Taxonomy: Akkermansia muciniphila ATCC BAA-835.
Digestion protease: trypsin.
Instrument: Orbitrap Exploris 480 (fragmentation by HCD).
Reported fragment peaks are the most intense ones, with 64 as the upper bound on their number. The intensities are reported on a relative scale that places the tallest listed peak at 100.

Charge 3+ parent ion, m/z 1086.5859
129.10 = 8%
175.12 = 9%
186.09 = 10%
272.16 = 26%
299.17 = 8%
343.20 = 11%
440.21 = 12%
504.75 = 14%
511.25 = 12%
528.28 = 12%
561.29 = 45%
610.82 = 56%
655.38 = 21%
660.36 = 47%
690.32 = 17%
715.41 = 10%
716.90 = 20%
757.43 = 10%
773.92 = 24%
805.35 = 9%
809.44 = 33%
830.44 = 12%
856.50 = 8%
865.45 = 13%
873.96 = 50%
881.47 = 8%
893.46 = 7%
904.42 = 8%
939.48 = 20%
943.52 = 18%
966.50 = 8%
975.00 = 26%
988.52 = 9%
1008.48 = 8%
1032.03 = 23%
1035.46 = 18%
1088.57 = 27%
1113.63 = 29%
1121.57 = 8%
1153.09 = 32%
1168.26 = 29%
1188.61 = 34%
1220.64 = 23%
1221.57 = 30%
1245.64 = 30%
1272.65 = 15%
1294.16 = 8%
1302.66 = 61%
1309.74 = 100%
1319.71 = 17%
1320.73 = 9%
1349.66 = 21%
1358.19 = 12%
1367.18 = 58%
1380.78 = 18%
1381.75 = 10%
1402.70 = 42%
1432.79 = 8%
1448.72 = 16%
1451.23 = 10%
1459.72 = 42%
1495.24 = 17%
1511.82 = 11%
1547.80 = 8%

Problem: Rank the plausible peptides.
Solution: {"AVSNRHIDDLVVLNAEMAPVGIIDLQDLAR": 0.99}

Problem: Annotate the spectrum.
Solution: {"175.12": "y1", "186.09": "int NA", "299.17": "int LNA", "504.75": "b9++", "561.29": "b10++", "610.82": "b11++", "655.38": "y12++", "660.36": "b12++", "715.41": "y6", "716.90": "b13++", "773.92": "b14++", "809.44": "b15++", "830.44": "y7", "865.45": "b16-NH3++", "873.96": "b16++", "893.46": "b8", "939.48": "b17++", "943.52": "y8", "975.00": "b18++", "1113.63": "y10", "1121.57": "b10", "1220.64": "b11", "1309.74": "y12", "1319.71": "b12", "1380.78": "y13", "1432.79": "b13", "1511.82": "y14"}
Probable second peptide in the scan: SALANAENNAELSVDTLVVKSVMVDEGPTMR (3+), giving b3 272.16, b4 343.20, b6 528.28, y6 690.32, y7 805.35, y8 904.42, y9 1035.46, y12 1349.66, y13 1448.72, y14 1547.80